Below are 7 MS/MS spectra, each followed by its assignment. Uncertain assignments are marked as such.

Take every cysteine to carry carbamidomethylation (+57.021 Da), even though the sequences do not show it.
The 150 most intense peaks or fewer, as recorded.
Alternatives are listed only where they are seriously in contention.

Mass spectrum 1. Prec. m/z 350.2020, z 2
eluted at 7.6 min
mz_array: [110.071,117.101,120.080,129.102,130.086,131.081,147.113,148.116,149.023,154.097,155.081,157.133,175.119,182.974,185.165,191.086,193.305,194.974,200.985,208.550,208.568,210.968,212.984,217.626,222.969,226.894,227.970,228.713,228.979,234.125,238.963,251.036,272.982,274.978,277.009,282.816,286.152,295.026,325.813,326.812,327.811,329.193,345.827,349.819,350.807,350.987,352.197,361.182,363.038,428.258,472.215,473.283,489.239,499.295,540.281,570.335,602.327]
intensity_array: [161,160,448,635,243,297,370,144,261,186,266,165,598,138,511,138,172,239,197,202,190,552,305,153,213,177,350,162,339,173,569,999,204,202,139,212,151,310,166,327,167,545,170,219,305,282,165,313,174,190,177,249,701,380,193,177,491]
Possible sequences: not identified

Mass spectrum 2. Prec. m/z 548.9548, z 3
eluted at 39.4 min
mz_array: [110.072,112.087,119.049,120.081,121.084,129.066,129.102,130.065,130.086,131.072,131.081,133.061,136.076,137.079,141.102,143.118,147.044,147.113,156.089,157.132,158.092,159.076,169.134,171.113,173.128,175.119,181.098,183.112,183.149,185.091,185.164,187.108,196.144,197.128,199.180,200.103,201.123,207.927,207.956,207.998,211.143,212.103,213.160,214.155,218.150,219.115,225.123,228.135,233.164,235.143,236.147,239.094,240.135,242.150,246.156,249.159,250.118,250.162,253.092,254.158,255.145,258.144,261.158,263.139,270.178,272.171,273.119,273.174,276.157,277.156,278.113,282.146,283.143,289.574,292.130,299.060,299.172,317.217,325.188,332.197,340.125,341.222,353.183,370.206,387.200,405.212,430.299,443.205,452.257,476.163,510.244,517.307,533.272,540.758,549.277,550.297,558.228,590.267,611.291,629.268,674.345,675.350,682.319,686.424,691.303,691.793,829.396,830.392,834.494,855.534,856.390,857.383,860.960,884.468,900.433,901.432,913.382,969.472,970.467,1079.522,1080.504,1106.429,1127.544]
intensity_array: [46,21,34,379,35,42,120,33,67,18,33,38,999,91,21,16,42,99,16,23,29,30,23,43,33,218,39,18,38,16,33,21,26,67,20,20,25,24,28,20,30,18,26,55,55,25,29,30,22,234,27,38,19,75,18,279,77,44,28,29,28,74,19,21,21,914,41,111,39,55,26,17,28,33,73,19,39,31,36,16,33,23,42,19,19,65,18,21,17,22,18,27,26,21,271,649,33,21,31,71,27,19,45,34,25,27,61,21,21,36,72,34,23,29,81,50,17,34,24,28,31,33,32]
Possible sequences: {"LYQLGAVAFASHDPR": "95%"}
Molecular formula: C75H113N21O21 | Theoretical neutral mass: 1643.8420 Da | Error: +0.4 ppm | Intensity explained: 53% | Bonds covered: 10 of 14 | Order not fixed by the main ion series: L1-Y2, G5-V7, S11-H12
Peaks accounted for: 110.07 is immonium H, 112.09 is immonium R-NH3, 120.08 is immonium F, 121.08 is immonium F M+1, 129.07 is int. GA, 131.08 is int. AS-CO, 136.08 is immonium Y, 137.08 is immonium Y M+1, 143.12 is int. LG-CO, 158.09 is y1-NH3, 159.08 is int. AS, 171.11 is int. LG, 175.12 is y1, 214.16 is int. QL-CO, 219.12 is int. AF, 228.14 is int. GAV, 242.15 is int. QL, 249.16 is a2, 250.16 is a2 M+1, 253.09 is int. HD, 254.16 is y2-H2O, 255.15 is y2-NH3, 272.17 is y2, 273.17 is y2 M+1, 277.16 is b2, 292.13 is int. YQ, 299.17 is int. QLG, 340.13 is int. SHD, 370.21 is int. QLGA, 387.20 is y3, 405.21 is b3, 443.21 is int. FASH, 611.29 is y5, 682.32 is y6, 829.40 is y7, 830.39 is y7 M+1, 900.43 is y8, 901.43 is y8 M+1, 1127.54 is y11

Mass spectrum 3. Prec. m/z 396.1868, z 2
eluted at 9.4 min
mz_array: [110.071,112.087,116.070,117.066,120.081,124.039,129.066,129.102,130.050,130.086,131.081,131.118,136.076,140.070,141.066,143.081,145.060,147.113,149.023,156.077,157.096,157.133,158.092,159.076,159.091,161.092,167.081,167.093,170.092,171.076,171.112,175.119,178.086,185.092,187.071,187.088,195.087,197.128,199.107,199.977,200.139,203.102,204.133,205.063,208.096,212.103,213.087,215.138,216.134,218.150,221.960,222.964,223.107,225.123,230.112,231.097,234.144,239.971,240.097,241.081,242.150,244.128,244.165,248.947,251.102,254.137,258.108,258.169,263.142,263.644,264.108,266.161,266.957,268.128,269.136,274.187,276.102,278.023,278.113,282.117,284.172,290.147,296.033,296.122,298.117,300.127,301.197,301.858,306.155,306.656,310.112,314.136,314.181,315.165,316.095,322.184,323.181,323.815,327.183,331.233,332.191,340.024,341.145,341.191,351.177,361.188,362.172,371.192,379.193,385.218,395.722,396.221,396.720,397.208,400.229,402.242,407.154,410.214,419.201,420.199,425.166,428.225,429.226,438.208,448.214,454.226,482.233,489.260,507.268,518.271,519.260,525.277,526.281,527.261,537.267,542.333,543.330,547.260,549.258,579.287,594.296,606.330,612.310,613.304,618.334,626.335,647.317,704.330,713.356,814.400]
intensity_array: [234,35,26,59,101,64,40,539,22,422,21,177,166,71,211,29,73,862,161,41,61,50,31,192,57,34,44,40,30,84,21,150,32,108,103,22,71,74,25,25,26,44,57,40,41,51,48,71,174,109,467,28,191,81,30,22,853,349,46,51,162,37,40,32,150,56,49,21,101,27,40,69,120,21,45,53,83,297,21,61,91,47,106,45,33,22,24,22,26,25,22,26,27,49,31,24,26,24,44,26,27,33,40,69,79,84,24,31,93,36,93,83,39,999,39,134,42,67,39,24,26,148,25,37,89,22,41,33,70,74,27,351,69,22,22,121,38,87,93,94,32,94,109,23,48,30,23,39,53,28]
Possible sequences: {"SGEWQGK": "75%", "another sequence or form": "25%"}
Peaks accounted for: 117.07 is a2, 129.10 is y1-H2O, 130.09 is y1-NH3, 145.06 is b2, 147.11 is y1, 159.09 is immonium W, 204.13 is y2, 314.18 is y3-H2O, 315.17 is y3-NH3, 332.19 is y3, 518.27 is y4, 647.32 is y5, 704.33 is y6

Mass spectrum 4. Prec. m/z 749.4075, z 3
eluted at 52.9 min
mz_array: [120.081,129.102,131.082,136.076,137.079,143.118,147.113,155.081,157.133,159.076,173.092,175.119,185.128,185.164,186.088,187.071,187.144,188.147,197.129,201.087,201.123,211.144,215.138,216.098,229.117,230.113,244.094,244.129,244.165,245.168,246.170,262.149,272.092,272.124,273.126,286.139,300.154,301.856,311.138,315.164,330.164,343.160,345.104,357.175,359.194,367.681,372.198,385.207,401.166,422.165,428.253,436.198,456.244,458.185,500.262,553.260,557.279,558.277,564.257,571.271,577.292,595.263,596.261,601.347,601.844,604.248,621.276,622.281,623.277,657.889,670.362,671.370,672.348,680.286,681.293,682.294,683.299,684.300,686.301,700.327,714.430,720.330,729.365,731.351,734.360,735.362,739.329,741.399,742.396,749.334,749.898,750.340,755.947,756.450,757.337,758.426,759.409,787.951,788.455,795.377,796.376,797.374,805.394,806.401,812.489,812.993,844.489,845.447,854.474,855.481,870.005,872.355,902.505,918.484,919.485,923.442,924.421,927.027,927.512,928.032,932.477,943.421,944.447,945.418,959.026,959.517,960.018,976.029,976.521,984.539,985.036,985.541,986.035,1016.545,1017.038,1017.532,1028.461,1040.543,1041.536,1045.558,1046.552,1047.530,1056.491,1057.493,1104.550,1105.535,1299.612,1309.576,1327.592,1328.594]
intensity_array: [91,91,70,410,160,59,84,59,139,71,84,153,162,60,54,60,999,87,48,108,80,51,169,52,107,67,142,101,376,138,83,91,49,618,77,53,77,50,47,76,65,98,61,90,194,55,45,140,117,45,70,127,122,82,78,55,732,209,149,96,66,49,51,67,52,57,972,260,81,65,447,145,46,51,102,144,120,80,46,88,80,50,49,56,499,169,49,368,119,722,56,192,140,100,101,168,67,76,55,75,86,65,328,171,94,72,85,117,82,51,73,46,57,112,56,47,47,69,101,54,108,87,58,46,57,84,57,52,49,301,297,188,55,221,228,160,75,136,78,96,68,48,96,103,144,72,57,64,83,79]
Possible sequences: no reliable match

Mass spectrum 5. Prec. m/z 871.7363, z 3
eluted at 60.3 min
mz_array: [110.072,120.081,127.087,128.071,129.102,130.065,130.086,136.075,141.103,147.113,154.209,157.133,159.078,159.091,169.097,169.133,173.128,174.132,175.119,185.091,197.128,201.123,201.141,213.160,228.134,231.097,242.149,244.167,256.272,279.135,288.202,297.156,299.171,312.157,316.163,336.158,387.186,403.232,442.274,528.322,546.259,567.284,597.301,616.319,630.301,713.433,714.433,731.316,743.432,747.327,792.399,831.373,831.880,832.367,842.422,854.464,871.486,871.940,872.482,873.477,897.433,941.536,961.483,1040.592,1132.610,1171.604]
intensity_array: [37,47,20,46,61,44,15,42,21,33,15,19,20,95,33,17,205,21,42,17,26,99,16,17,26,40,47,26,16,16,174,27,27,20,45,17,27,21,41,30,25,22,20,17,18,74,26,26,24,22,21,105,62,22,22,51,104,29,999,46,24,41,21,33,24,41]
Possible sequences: no peptide assigned

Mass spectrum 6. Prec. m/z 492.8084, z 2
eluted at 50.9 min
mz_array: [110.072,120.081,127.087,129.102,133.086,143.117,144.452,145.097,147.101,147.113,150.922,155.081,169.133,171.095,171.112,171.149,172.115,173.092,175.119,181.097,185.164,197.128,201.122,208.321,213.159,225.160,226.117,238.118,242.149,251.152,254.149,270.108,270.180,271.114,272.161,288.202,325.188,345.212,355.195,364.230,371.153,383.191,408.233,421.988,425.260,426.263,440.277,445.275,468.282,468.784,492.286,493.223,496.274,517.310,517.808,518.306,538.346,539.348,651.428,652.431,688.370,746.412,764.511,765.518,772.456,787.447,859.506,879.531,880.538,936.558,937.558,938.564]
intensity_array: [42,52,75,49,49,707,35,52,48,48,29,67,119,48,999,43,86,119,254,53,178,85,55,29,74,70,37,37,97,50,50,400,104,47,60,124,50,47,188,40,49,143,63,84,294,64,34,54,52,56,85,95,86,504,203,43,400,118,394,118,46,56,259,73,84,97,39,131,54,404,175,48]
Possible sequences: unidentified

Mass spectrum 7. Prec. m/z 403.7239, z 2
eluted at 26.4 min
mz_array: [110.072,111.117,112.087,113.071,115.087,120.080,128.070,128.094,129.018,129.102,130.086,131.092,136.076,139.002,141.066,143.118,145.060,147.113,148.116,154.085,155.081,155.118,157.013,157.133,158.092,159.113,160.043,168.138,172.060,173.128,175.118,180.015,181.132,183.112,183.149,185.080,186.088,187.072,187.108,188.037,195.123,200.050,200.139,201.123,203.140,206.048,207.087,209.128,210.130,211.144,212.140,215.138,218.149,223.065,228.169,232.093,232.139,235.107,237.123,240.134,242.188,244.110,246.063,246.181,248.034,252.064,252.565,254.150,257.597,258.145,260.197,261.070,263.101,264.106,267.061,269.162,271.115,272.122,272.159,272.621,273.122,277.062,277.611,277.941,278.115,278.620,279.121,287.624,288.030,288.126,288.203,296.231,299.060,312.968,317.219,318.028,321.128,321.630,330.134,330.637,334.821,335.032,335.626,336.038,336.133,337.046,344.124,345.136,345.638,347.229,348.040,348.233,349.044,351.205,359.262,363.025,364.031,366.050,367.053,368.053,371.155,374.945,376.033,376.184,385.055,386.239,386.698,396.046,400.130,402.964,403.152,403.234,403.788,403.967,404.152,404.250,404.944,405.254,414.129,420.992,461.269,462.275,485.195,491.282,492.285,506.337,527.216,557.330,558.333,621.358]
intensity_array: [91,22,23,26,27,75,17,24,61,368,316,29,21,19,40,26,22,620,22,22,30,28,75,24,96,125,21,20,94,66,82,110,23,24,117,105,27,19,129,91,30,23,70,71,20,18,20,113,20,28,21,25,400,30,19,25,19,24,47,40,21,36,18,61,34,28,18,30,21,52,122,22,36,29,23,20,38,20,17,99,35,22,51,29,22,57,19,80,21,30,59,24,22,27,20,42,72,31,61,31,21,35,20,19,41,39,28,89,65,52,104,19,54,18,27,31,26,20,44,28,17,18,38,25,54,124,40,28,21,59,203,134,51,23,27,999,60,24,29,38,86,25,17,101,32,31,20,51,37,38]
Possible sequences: {"NADFLVK": "70%", "another sequence or form": "30%"}
Peaks accounted for: 120.08 is immonium F, 129.10 is y1-H2O, 130.09 is y1-NH3, 147.11 is y1, 148.12 is y1 M+1, 158.09 is a2, 186.09 is b2, 228.17 is y2-H2O, 246.18 is y2, 359.26 is y3, 376.18 is int. DFL, 506.34 is y4, 621.36 is y5

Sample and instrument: Digest: trypsin. Instrument = Q Exactive; fragmentation = HCD.